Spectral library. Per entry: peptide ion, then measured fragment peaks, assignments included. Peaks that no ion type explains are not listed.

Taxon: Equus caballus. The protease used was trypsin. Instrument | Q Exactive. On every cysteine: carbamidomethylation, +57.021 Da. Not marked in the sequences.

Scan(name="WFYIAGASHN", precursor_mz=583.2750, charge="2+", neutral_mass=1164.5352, peak_list=[
    (110.071, 33, "immonium H"),
    (120.080, 9, "immonium F"),
    (136.075, 18, "immonium Y"),
    (159.091, 68, "immonium W"),
    (225.097, 20, "int SH"),
    (270.119, 56, "y2"),
    (283.143, 6, "int FY-CO"),
    (306.159, 100, "a2"),
    (311.138, 7, "int FY"),
    (334.154, 66, "b2"),
    (353.155, 8, "int GASH"),
    (357.150, 34, "y3"),
    (428.187, 7, "y4"),
    (485.209, 38, "y5"),
    (497.217, 18, "b3"),
    (539.218, 6, "y6-NH3"),
    (556.246, 61, "y6"),
    (669.329, 36, "y7"),
    (815.367, 6, "y8-NH3"),
    (832.392, 45, "y8"),
    (979.461, 15, "y9")
])
Confidence: very high, 99%

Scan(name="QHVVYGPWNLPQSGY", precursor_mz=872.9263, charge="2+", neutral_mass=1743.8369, peak_list=[
    (182.081, 8, "y1"),
    (198.124, 5, "int PQ-CO"),
    (226.118, 36, "int PQ"),
    (249.098, 5, "b2-NH3"),
    (266.125, 3, "b2"),
    (295.140, 3, "int PQS-H2O"),
    (313.150, 16, "int PQS"),
    (326.134, 3, "y3"),
    (348.166, 7, "b3-NH3"),
    (365.193, 9, "b3"),
    (370.171, 6, "int PQSG"),
    (446.249, 5, "b4-H2O"),
    (447.235, 5, "b4-NH3"),
    (454.193, 4, "y4"),
    (464.261, 5, "b4"),
    (533.234, 7, "y5-H2O"),
    (534.219, 11, "y5-NH3"),
    (541.264, 6, "b9++"),
    (551.245, 100, "y5"),
    (589.294, 3, "b10-NH3++"),
    (597.806, 3, "b10++"),
    (610.302, 3, "b5-NH3"),
    (627.324, 8, "b5"),
    (664.328, 10, "y6"),
    (684.345, 5, "b6"),
    (967.478, 3, "b8"),
    (1176.595, 4, "b10-H2O"),
    (1177.579, 10, "b10-NH3"),
    (1194.600, 17, "b10")
])
Confidence: very high, 99%

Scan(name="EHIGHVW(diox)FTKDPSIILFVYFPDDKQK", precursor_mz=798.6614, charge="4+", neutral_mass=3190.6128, peak_list=[
    (120.081, 100, "immonium F"),
    (129.102, 42, "y1-H2O"),
    (136.075, 54, "immonium Y"),
    (147.112, 10, "y1"),
    (159.091, 9, "immonium W"),
    (199.180, 12, "int II-CO"),
    (227.175, 10, "int II"),
    (249.098, 20, "b2-H2O"),
    (261.159, 9, "int LF"),
    (267.108, 33, "b2"),
    (298.176, 9, "int PSI"),
    (365.689, 18, "y6++"),
    (380.192, 13, "b3"),
    (403.266, 11, "y3"),
    (437.203, 9, "b7-H2O++"),
    (439.223, 12, "y7++"),
    (446.207, 9, "b7++"),
    (456.208, 26, "int PDDK"),
    (518.292, 16, "y4"),
    (636.002, 13, "b16+++"),
    (673.341, 15, "b6"),
    (730.372, 94, "y6"),
    (831.407, 19, "b14-H2O++"),
    (840.408, 26, "b14++"),
    (877.438, 51, "y7"),
    (887.948, 17, "b15-H2O++"),
    (891.409, 12, "b7"),
    (896.948, 28, "b15++"),
    (953.495, 22, "b16++"),
    (1018.023, 13, "b17-H2O++"),
    (1027.031, 14, "b17++"),
    (1040.503, 48, "y8"),
    (1139.576, 19, "y9"),
    (1286.634, 15, "y10")
])
Confidence: high, 90%